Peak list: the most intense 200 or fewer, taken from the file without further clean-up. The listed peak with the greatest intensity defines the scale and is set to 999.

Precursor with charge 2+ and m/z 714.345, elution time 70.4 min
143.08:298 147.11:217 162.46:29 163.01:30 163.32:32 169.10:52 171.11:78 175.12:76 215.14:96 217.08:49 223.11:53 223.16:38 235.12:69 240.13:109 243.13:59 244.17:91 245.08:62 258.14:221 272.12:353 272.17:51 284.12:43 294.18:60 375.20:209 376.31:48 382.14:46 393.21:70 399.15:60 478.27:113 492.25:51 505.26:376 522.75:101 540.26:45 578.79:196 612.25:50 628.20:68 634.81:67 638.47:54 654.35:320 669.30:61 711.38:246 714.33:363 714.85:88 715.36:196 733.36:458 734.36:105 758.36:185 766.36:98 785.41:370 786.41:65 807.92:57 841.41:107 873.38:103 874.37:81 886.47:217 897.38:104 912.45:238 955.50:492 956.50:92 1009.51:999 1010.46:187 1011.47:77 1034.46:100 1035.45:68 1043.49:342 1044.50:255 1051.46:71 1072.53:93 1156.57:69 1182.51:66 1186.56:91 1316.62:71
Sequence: AAELGLDHEDMVK - firm
Calculated monoisotopic mass: 1426.6762 Da | Protein: Cytidylate kinase (cmk, Q6MP09) | Residues: 157-169 | Protein's organism: Bdellovibrio bacteriovorus | Measured neutral mass: 1426.675 Da | Order taken from the database: G5-L6, H8-E9
Peak labels: 272.12 b3, 1043.49 y9, 143.08 b2, 1044.50 y9 isotope, 147.11 y1, 578.79 y10++, 758.36 y6, 873.38 y7, 1051.46 b10, 1156.57 y10, 1182.51 b11, 492.25 y4, 382.14 int(DHE)

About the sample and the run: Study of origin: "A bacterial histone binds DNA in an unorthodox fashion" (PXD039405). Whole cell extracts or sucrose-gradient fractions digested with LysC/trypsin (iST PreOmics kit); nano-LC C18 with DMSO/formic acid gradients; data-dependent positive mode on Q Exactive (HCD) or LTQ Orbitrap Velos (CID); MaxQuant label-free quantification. Experimental condition: organism: Bdellovibrio bacteriovorus; material: cells; extract: whole cell extract; method: Q Exactive, HCD, 120 min gradient. Peptides were generated by digestion with trypsin. The spectra were recorded with HCD fragmentation.